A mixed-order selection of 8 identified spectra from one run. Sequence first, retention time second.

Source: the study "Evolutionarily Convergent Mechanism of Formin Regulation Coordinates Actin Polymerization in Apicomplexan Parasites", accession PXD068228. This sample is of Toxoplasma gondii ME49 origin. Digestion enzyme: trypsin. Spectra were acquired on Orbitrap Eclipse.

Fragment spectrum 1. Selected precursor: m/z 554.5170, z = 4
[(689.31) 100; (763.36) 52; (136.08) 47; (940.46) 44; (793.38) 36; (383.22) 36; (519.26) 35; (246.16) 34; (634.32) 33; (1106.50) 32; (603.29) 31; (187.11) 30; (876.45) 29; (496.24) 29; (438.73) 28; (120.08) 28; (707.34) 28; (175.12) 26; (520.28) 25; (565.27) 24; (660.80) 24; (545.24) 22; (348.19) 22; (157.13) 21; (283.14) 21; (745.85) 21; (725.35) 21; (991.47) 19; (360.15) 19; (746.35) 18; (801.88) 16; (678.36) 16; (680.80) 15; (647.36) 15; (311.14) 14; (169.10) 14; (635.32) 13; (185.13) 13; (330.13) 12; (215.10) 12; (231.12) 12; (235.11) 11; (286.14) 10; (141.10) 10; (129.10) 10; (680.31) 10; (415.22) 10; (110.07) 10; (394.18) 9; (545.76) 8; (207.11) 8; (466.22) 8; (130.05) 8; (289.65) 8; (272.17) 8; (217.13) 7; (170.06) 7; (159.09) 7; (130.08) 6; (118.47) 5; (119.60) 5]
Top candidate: LAYFTELGDVDDLENHHAR
Match confidence: firm
Peak annotations: [(175.12, "y(1)"), (246.16, "y(2)"), (383.22, "y(3)"), (520.28, "y(4)"), (634.32, "y(5)"), (763.36, "y(6)"), (876.45, "y(7)"), (438.73, "y(7) 2+"), (991.47, "y(8)"), (496.24, "y(8) 2+"), (1106.50, "y(9)"), (603.29, "y(10) 2+"), (660.80, "y(11) 2+"), (689.31, "y(12) 2+"), (745.85, "y(13) 2+"), (185.13, "b(2)"), (348.19, "b(3)"), (725.35, "b(6)"), (746.35, "y(6)-NH3"), (545.24, "y(9)-NH3 2+"), (680.31, "y(12)-H2O 2+"), (680.80, "y(12)-NH3 2+"), (707.34, "b(6)-H2O"), (157.13, "a(2)"), (187.11, "DV-CO internal"), (207.11, "AY-CO internal"), (215.10, "DV internal"), (235.11, "AY internal"), (283.14, "YF-CO internal"), (286.14, "LGD internal"), (311.14, "YF internal"), (330.13, "DVD internal"), (110.07, "immonium H"), (120.08, "immonium F"), (136.08, "immonium Y")]
Elution time: 76.0 minutes

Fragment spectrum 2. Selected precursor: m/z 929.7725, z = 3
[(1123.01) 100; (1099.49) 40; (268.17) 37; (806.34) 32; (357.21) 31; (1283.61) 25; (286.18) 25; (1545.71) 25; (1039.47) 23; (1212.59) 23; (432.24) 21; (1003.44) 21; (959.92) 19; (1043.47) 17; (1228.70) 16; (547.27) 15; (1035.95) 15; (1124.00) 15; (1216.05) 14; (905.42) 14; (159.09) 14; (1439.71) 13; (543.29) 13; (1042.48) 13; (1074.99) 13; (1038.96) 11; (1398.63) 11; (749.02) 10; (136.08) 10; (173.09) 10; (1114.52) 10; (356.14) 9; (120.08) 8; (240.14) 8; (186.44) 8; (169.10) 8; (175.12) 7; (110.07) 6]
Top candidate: ATLAWPAASGC(cam)GVFDALGHVSGDDAWR
Match confidence: firm
Peak annotations: [(175.12, "y(1)"), (432.24, "y(3)"), (547.27, "y(4)"), (806.34, "y(7)"), (905.42, "y(8)"), (1042.48, "y(9)"), (1099.49, "y(10)"), (1212.59, "y(11)"), (1283.61, "y(12)"), (1398.63, "y(13)"), (1545.71, "y(14)"), (959.92, "y(18) 2+"), (1003.44, "y(19) 2+"), (1038.96, "y(20) 2+"), (1123.01, "y(22) 2+"), (1216.05, "y(23) 2+"), (173.09, "b(2)"), (286.18, "b(3)"), (357.21, "b(4)"), (543.29, "b(5)"), (268.17, "b(3)-H2O"), (169.10, "PA internal"), (240.14, "PAA internal"), (110.07, "immonium H"), (120.08, "immonium F"), (159.09, "immonium W"), (1039.47, "y(20) 2+ isotope")]
Elution time: 103.1 minutes

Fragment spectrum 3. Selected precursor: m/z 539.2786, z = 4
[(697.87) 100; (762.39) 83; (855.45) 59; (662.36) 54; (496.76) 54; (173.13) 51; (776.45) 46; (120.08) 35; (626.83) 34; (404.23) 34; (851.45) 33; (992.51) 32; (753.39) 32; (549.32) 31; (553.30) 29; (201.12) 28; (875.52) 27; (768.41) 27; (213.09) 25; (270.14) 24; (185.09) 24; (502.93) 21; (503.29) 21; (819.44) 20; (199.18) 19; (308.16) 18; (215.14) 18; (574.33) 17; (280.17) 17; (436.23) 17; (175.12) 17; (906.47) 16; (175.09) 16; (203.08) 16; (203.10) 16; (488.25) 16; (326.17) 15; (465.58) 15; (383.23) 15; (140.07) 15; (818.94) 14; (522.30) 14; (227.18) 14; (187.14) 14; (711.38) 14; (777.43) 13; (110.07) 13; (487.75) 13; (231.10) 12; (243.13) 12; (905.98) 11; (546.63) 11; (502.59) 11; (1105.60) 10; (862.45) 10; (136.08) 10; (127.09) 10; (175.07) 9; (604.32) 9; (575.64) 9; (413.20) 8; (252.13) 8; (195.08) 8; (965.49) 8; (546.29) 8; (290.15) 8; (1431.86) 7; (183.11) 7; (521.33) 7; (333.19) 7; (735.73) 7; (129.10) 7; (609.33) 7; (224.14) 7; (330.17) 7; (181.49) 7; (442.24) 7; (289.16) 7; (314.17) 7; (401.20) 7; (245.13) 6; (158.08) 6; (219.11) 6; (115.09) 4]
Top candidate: ETLSSLEAAFLHSGHAVAASR
Match confidence: firm
Peak annotations: [(175.12, "y(1)"), (333.19, "y(3)"), (404.23, "y(4)"), (503.29, "y(5)"), (574.33, "y(6)"), (768.41, "y(8)"), (855.45, "y(9)"), (992.51, "y(10)"), (496.76, "y(10) 2+"), (1105.60, "y(11)"), (553.30, "y(11) 2+"), (626.83, "y(12) 2+"), (662.36, "y(13) 2+"), (697.87, "y(14) 2+"), (465.58, "y(14) 3+"), (762.39, "y(15) 2+"), (818.94, "y(16) 2+"), (546.29, "y(16) 3+"), (862.45, "y(17) 2+"), (905.98, "y(18) 2+"), (604.32, "y(18) 3+"), (231.10, "b(2)"), (245.13, "y(2)-NH3"), (487.75, "y(10)-H2O 2+"), (488.25, "y(10)-NH3 2+"), (753.39, "y(15)-H2O 2+"), (213.09, "b(2)-H2O"), (326.17, "b(3)-H2O"), (413.20, "b(4)-H2O"), (203.10, "a(2)"), (173.13, "LS-CO internal"), (175.07, "SS internal"), (183.11, "LS-H2O internal"), (187.14, "TL-CO internal"), (201.12, "LS internal"), (215.14, "TL internal"), (219.11, "AF internal"), (243.13, "LE internal"), (290.15, "AAF internal"), (314.17, "LEA internal"), (330.17, "SLE internal"), (110.07, "immonium H"), (120.08, "immonium F"), (546.63, "y(16) 3+ isotope"), (819.44, "y(16) 2+ isotope"), (906.47, "y(18) 2+ isotope")]
Elution time: 80.4 minutes

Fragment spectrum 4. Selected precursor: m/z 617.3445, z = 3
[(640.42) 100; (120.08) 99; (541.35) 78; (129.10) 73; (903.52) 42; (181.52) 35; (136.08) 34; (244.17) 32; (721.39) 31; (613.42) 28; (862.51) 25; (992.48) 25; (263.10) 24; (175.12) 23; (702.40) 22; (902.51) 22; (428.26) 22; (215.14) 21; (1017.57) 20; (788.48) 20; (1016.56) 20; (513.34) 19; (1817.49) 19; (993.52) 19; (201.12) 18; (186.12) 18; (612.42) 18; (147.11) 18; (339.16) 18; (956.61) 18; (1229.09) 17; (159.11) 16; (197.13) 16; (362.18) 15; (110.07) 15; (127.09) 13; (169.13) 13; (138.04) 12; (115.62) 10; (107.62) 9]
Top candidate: RVATLVFDNLDSFKPK
Match confidence: firm
Peak annotations: [(147.11, "y(1)"), (244.17, "y(2)"), (721.39, "y(6)"), (541.35, "b(5)"), (640.42, "b(6)"), (902.51, "b(8)"), (1016.56, "b(9)"), (129.10, "y(1)-H2O"), (120.08, "b(2)-NH3 2+"), (612.42, "a(6)"), (1017.57, "b(9) isotope")]
Elution time: 74.0 minutes

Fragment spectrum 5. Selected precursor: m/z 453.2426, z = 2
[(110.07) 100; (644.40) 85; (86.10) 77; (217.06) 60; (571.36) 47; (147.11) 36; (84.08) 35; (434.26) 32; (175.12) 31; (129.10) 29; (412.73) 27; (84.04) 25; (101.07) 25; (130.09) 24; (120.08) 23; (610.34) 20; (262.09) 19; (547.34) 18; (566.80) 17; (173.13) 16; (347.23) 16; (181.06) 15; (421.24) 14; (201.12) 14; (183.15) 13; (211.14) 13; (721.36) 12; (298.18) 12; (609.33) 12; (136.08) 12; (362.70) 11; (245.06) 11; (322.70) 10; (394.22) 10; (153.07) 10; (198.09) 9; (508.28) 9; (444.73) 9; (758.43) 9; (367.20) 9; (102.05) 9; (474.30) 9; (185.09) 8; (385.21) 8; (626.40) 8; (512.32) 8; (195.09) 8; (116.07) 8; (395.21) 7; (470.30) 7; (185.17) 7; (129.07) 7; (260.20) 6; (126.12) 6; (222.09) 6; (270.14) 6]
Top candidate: M(ox)NPLSSLK
Match confidence: firm
Peak annotations: [(147.11, "y(1)"), (260.20, "y(2)"), (347.23, "y(3)"), (434.26, "y(4)"), (547.34, "y(5)"), (644.40, "y(6)"), (322.70, "y(6) 2+"), (758.43, "y(7)"), (262.09, "b(2)"), (129.10, "y(1)-H2O"), (130.09, "y(1)-NH3"), (198.09, "b(2)-CH4SO"), (245.06, "b(2)-NH3"), (421.24, "precursor-CH4SO 2+"), (444.73, "precursor-NH3 2+"), (298.18, "PLS internal"), (385.21, "PLSS internal"), (84.08, "immonium K-NH3"), (86.10, "immonium L/I")]
Elution time: 33.3 minutes

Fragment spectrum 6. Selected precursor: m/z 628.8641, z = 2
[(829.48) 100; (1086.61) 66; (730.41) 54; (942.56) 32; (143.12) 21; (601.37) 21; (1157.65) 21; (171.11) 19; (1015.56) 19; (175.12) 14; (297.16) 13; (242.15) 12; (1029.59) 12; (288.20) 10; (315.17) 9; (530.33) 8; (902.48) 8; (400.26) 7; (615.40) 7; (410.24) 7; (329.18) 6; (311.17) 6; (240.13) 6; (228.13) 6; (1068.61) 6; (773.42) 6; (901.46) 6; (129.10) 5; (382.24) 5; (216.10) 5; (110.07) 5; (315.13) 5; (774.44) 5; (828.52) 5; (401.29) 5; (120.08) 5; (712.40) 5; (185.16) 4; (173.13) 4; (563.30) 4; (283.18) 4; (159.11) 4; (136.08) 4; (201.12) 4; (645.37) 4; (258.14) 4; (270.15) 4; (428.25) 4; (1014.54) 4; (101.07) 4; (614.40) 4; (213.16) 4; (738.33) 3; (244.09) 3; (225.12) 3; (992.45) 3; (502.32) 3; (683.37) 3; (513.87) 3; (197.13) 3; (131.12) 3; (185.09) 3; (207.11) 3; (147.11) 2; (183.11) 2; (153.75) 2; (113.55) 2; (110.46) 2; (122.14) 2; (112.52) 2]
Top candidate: VAGSIVEAEILR
Match confidence: firm
Peak annotations: [(175.12, "y(1)"), (288.20, "y(2)"), (401.29, "y(3)"), (530.33, "y(4)"), (601.37, "y(5)"), (730.41, "y(6)"), (829.48, "y(7)"), (942.56, "y(8)"), (1029.59, "y(9)"), (1086.61, "y(10)"), (1157.65, "y(11)"), (171.11, "b(2)"), (228.13, "b(3)"), (315.17, "b(4)"), (428.25, "b(5)"), (712.40, "y(6)-H2O"), (1068.61, "y(10)-H2O"), (297.16, "b(4)-H2O"), (410.24, "b(5)-H2O"), (143.12, "a(2)"), (400.26, "a(5)"), (173.13, "SI-CO internal"), (183.11, "SI-H2O internal"), (185.16, "IV-CO internal"), (201.12, "SI internal"), (213.16, "IV internal"), (216.10, "AGS internal"), (240.13, "GSI-H2O internal"), (258.14, "GSI internal"), (329.18, "AGSI internal")]
Elution time: 70.9 minutes

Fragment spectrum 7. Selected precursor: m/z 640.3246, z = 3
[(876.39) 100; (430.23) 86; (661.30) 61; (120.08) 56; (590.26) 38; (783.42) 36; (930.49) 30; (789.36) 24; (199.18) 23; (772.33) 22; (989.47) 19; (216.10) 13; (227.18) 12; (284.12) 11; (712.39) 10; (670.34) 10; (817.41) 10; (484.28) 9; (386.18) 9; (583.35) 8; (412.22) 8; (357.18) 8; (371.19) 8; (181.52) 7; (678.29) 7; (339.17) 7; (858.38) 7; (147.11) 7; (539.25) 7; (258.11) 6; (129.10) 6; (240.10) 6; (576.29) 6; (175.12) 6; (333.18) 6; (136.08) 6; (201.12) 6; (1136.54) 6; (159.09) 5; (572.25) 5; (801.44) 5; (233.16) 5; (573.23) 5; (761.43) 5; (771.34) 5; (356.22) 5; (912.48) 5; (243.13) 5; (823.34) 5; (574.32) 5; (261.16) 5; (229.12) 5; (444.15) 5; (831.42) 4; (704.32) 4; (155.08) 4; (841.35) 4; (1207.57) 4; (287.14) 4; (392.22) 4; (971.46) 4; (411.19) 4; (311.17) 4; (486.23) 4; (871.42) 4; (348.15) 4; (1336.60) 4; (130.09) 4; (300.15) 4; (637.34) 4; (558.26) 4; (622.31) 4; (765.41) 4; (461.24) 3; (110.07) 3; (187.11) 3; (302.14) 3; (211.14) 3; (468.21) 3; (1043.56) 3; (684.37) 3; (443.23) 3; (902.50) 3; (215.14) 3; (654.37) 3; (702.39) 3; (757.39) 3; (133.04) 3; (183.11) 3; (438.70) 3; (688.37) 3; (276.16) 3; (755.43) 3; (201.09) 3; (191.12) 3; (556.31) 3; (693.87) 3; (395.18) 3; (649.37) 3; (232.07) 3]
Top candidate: LLEQVEAFLSQAC(cam)PGEK
Match confidence: firm
Peak annotations: [(147.11, "y(1)"), (276.16, "y(2)"), (333.18, "y(3)"), (430.23, "y(4)"), (590.26, "y(5)"), (661.30, "y(6)"), (789.36, "y(7)"), (395.18, "y(7) 2+"), (876.39, "y(8)"), (438.70, "y(8) 2+"), (989.47, "y(9)"), (1136.54, "y(10)"), (1207.57, "y(11)"), (1336.60, "y(12)"), (227.18, "b(2)"), (356.22, "b(3)"), (484.28, "b(4)"), (583.35, "b(5)"), (712.39, "b(6)"), (783.42, "b(7)"), (930.49, "b(8)"), (1043.56, "b(9)"), (129.10, "y(1)-H2O"), (130.09, "y(1)-NH3"), (412.22, "y(4)-H2O"), (572.25, "y(5)-H2O"), (573.23, "y(5)-NH3"), (771.34, "y(7)-H2O"), (772.33, "y(7)-NH3"), (386.18, "y(7)-H2O 2+"), (858.38, "y(8)-H2O"), (971.46, "y(9)-H2O"), (486.23, "y(9)-H2O 2+"), (765.41, "b(7)-H2O"), (912.48, "b(8)-H2O"), (199.18, "a(2)"), (755.43, "a(7)"), (902.50, "a(8)"), (155.08, "PG internal"), (183.11, "LS-H2O internal"), (201.09, "EA internal"), (201.12, "LS internal"), (215.14, "LE-CO internal"), (216.10, "SQ internal"), (229.12, "VE internal"), (232.07, "AC(cam) internal"), (233.16, "FL-CO internal"), (240.10, "EQ-H2O internal"), (243.13, "LE internal"), (258.11, "EQ internal"), (261.16, "FL internal"), (284.12, "PGE internal"), (287.14, "SQA internal"), (300.15, "VEA internal"), (339.17, "EQV-H2O internal"), (348.15, "EAF internal"), (357.18, "EQV internal"), (371.19, "LEQ internal"), (444.15, "C(cam)PGE internal"), (461.24, "EAFL internal"), (120.08, "immonium F"), (133.04, "immonium C(cam)")]
Elution time: 102.4 minutes

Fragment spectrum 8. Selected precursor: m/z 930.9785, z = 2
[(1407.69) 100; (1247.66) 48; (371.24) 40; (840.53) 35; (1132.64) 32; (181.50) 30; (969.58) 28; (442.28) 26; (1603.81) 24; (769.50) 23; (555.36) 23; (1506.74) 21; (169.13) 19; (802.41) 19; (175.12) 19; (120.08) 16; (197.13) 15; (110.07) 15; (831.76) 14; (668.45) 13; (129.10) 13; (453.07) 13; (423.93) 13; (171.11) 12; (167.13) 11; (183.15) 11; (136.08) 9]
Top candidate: GLSPVC(cam)DYEATILAPVR
Match confidence: firm
Peak annotations: [(175.12, "y(1)"), (371.24, "y(3)"), (442.28, "y(4)"), (555.36, "y(5)"), (668.45, "y(6)"), (769.50, "y(7)"), (840.53, "y(8)"), (969.58, "y(9)"), (1132.64, "y(10)"), (1247.66, "y(11)"), (1407.69, "y(12)"), (1603.81, "y(14)"), (802.41, "y(14) 2+"), (171.11, "b(2)"), (169.13, "PV-CO internal"), (197.13, "PV internal"), (136.08, "immonium Y")]
Elution time: 90.3 minutes